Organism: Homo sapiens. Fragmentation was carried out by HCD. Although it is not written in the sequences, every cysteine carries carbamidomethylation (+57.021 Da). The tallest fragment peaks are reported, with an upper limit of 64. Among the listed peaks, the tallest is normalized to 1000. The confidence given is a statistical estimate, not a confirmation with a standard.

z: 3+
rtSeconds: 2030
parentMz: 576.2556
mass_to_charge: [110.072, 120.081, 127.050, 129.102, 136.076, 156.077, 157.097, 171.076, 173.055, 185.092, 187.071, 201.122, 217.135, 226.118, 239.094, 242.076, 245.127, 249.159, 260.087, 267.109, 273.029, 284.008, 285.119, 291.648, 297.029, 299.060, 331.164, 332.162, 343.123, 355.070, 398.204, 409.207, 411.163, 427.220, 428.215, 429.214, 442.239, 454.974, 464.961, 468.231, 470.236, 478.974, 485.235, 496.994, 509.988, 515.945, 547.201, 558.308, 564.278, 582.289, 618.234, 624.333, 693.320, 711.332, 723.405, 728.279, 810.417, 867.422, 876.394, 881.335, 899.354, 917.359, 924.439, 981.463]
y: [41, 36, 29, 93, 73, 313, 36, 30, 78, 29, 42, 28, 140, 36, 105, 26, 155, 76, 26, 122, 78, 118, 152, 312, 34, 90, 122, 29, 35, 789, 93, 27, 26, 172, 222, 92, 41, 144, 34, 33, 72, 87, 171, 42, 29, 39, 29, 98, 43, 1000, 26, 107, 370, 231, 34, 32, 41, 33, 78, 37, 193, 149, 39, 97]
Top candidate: GDSTGEAGAGGGVEPSLEH
Probability: 99%
Molecular formula: C69H107N21O31
Share of listed intensity explained: 55%
Measured neutral mass: 1725.745 Da
Assignments: 582.289 y5; 693.320 y6-H2O; 156.077 y1; 291.648 y5++; 711.332 y6; 899.354 b12-H2O; 427.220 internal EPSL; 485.235 y4; 285.119 y2; 917.359 b12; 267.109 y2-H2O; 981.463 y10; 129.102 internal GV-CO; 398.204 y3; 173.055 b2; 564.278 y5-H2O; 187.071 internal GE; 110.072 imm. H; 924.439 y9; 157.097 internal GV; 343.123 b4-H2O; 867.422 y8; 728.279 b9-H2O; 547.201 b6; 185.092 internal PS; 201.122 internal SL; 618.234 b7; 242.076 b3-H2O; 260.087 b3